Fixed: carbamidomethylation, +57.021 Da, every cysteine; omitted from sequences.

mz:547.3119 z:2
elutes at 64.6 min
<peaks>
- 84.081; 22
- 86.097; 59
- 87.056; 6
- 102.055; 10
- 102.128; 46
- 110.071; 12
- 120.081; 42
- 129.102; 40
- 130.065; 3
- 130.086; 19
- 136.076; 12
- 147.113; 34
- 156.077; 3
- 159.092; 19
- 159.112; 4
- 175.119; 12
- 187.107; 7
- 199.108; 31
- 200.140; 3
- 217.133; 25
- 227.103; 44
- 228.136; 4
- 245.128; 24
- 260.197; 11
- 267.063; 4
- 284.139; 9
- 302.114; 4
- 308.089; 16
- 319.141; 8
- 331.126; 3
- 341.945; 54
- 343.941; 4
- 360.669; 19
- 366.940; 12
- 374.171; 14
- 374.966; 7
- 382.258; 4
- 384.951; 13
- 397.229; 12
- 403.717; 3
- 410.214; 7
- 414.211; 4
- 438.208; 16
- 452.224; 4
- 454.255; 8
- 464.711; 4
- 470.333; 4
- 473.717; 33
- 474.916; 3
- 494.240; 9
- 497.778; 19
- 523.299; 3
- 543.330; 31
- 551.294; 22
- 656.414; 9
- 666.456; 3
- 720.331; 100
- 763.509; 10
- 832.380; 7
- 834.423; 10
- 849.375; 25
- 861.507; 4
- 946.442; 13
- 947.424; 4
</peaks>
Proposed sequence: VSNHIPWIK [high, 99%]
Chemical formula: C52H80N14O12; Monoisotopic mass: 1092.6080 Da; Precursor error: +1.1 ppm; Explained intensity: 34%; Bonds covered: 6 of 8; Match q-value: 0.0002; Measured neutral mass: 1092.609 Da
Annotated peaks: y1 at 147.11, y2 at 260.20, y4 at 543.33, y5 at 656.41, y8^2 at 497.78, b2 at 187.11, b4 at 438.21, b5 at 551.29, b7 at 834.42, y1-18 at 129.10, y1-17 at 130.09, a2 at 159.11, a4 at 410.21, a5 at 523.30, internal SNHI at 452.22, imm. K-17 at 84.08, imm. L/I at 86.10, imm. N at 87.06, imm. H at 110.07, imm. W at 159.09
Likely interfering peptide: TNDPPVPLIK, 2+, precursor 547.32. Ions: b3 at 331.13, y4 at 470.33, y6 at 666.46, y7 at 763.51

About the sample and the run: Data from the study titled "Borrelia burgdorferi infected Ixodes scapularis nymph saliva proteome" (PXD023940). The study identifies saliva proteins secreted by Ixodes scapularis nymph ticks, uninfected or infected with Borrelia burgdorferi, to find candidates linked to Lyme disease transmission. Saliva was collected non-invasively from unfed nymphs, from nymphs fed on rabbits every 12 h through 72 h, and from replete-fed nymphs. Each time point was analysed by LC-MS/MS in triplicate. The sample: organism: Ixodes scapularis; material: saliva. Protease used: trypsin. Data were collected on Q Exactive.